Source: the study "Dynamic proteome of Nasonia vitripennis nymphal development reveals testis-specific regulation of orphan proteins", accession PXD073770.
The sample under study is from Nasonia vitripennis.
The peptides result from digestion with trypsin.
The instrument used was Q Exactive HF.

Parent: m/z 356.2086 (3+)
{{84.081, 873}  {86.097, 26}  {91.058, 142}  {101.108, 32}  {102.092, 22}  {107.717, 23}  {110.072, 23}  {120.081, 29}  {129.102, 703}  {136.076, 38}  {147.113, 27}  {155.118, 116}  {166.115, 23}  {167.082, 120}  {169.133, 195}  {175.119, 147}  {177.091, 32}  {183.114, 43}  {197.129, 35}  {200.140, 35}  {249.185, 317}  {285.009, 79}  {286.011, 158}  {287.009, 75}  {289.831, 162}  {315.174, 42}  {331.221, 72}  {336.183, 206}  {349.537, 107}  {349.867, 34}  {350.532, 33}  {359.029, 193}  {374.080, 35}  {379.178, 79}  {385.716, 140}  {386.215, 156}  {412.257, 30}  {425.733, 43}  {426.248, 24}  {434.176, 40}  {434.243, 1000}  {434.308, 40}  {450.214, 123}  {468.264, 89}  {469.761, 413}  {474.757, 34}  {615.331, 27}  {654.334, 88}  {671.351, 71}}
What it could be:
1. KAPVGPGERR (99%)
Molecular formula: C45H79N17O13 | Theoretical neutral mass: 1065.6043 Da | Backbone bonds with an ion: 6 of 9 | Precursor neutral mass: 1065.604 Da
Identified fragments:
| m/z | ion |
|---|---|
| 84.08 | immonium K-NH3 |
| 101.11 | a1 |
| 166.12 | y2++ |
| 175.12 | y1 |
| 183.11 | b2-NH3 |
| 200.14 | b2 |
| 289.83 | y8+++ |
| 331.22 | y2 |
| 336.18 | y6++ |
| 350.53 | prec-NH3+++ |
| 385.72 | y7++ |
| 425.73 | y8-NH3++ |
| 434.24 | y8++ |
| 469.76 | y9++ |
| 654.33 | y6-NH3 |
| 671.35 | y6 |